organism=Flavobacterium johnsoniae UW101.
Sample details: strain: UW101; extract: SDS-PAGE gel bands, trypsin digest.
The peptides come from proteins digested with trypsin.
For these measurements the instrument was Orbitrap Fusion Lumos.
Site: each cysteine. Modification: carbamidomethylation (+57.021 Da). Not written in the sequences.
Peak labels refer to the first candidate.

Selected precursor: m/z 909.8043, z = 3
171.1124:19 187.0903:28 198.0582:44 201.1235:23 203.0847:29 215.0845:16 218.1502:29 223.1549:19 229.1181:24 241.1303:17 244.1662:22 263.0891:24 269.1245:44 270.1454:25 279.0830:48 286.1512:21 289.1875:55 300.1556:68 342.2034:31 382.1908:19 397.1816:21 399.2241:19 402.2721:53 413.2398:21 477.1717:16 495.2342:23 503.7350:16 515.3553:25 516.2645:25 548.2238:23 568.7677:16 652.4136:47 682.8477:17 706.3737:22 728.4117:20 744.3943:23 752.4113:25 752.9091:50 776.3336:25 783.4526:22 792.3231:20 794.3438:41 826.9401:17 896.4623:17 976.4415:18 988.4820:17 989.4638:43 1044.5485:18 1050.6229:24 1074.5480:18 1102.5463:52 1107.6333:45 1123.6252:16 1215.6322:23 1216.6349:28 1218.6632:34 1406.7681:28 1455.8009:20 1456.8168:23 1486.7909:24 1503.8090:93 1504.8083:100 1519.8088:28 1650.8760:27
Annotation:
201.1235,y2-NH3
215.0845,b2-CH4SO
218.1502,y2
269.1245,PGN internal
279.0830,b2
289.1875,y3
300.1556,DLA internal
342.2034,LLD internal
382.1908,LMH internal
397.1816,PGNQ internal
399.2241,DLAV internal
402.2721,y4
413.2398,LDLA internal
515.3553,y5
548.2238,b5-H2O
652.4136,y6
752.4113,y15^2
776.3336,b7-H2O
783.4526,y7
794.3438,b7
1050.6229,y10
1107.6333,y11
1218.6632,y12-NH3
1406.7681,y14
1486.7909,y15-NH3
1503.8090,y15
1504.8083,y15 13C
1650.8760,y16
Matches:
* M[Oxidation]MSSLLDLAVFPGNQGGPLMHIIAAK (low)
* MM[Oxidation]SSLLDLAVFPGNQGGPLMHIIAAK (very low)
The fragments leave the site open.
Precursor neutral mass: 2726.391 Da